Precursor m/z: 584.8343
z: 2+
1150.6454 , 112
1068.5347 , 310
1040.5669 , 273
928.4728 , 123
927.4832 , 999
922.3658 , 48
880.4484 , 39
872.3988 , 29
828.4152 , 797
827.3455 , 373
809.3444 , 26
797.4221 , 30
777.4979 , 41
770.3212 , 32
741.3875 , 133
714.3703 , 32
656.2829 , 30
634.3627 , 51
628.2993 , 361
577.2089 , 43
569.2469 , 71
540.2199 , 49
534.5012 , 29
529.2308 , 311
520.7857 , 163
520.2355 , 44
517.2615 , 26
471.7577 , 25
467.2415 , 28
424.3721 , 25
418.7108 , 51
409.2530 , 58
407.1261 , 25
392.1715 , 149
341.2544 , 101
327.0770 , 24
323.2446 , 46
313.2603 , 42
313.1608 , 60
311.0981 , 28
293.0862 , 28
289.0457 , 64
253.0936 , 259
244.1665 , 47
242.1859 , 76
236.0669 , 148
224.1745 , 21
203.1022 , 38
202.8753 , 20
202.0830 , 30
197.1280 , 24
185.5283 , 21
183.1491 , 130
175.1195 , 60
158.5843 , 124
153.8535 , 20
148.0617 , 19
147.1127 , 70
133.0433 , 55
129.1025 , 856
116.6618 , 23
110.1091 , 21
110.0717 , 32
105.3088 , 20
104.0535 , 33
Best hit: KLVSIVHGC[+57.0215]R (prob. 0.99)
Molecular formula: C50H89N17O13S
Calculated monoisotopic mass: 1167.6546 Da
Error: -0.5 ppm
Matched intensity: 50%
Protein match: Extended synaptotagmin-1 (ESYT1, Q9BSJ8)
Protein's organism: Homo sapiens
Residues the ladder does not order: G8-C9
Peak assignments: {"110.0717": "immonium H", "133.0433": "immonium C(cam)", "175.1195": "y1", "224.1745": "b2-H2O", "242.1859": "b2", "313.2603": "a3", "323.2446": "b3-H2O", "341.2544": "b3", "392.1715": "y3", "409.2530": "b8-NH3(2+)", "520.7857": "y9(2+)", "529.2308": "y4", "628.2993": "y5", "741.3875": "y6", "777.4979": "b7", "828.4152": "y7", "927.4832": "y8", "1040.5669": "y9"}

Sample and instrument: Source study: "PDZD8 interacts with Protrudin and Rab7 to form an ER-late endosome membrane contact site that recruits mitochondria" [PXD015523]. This sample is of Homo sapiens origin. Experimental condition: strain: HCT116; material: cells; treatment: DSP crosslinking; extract: immunoprecipitation, on-bead tryptic digest. Peptides were generated by digestion with trypsin. Recorded on Q Exactive Plus. Note that fragments of known charge are reported as if singly charged.